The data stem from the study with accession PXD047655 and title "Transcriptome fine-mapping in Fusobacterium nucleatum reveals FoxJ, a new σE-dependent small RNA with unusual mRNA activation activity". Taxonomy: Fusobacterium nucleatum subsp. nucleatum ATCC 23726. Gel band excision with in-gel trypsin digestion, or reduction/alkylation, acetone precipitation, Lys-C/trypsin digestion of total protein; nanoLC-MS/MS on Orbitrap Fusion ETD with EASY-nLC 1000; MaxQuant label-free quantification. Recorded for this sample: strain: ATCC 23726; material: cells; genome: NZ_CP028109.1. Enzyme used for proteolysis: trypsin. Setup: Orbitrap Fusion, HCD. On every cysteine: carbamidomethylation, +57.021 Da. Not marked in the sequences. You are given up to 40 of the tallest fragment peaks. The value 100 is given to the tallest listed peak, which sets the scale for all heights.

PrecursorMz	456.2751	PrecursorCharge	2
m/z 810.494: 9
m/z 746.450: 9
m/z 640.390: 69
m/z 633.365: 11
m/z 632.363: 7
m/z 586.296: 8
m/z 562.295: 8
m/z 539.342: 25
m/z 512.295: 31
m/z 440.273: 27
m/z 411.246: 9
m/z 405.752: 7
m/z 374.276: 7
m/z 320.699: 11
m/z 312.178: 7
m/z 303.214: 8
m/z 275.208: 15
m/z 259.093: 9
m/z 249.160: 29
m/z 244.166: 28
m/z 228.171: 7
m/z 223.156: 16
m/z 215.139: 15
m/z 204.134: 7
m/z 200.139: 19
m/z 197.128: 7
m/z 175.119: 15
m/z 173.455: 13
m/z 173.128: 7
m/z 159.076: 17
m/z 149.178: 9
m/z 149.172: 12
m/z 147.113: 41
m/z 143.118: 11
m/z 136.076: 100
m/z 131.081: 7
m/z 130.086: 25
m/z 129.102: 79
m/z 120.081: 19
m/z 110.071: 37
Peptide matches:
- TGITVHRK, very strong, 99%
Elemental formula: C39H70N14O11 | Calculated monoisotopic mass: 910.5348 Da | Error: +0.9 ppm | Share of listed intensity explained: 49% | Cleavages seen: 7 of 7 | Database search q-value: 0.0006 | Species: Fusobacterium nucleatum
Fragment annotation: immonium H 110.071, y1-H2O 129.102, y1-NH3 130.086, a2 131.081, y1 147.113, b2 159.076, a3 244.166, y2 303.214, y5++ 320.699, y7++ 405.752, y3 440.273, y4 539.342, y5 640.390, y7 810.494